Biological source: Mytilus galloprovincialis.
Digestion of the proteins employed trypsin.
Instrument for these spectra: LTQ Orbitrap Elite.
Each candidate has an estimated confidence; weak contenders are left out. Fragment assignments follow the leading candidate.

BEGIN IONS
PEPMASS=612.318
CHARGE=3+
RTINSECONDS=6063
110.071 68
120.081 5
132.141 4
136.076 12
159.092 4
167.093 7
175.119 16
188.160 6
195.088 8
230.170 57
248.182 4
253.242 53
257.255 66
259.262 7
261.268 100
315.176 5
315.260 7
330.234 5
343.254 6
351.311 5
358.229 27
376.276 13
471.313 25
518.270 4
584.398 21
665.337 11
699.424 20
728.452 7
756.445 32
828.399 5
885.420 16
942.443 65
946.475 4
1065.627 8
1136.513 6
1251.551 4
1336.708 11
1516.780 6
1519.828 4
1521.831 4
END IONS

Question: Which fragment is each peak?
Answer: 175.119 = y1, 518.270 = y4, 665.337 = y5, 828.399 = y6, 885.420 = y7, 942.443 = y8, 1136.513 = y10, 1251.551 = y11, 358.229 = b1, 471.313 = b2, 584.398 = b3, 699.424 = b4, 756.445 = b5, 330.234 = a1, 728.452 = a5, 167.093 = int GH-28, 195.088 = int GH, 110.071 = imm(H), 120.081 = imm(F), 136.076 = imm(Y), 230.170 = intact tag

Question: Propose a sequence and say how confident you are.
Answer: (tmt)-QLLN(deam)GHGGYFNTQR (almost certain)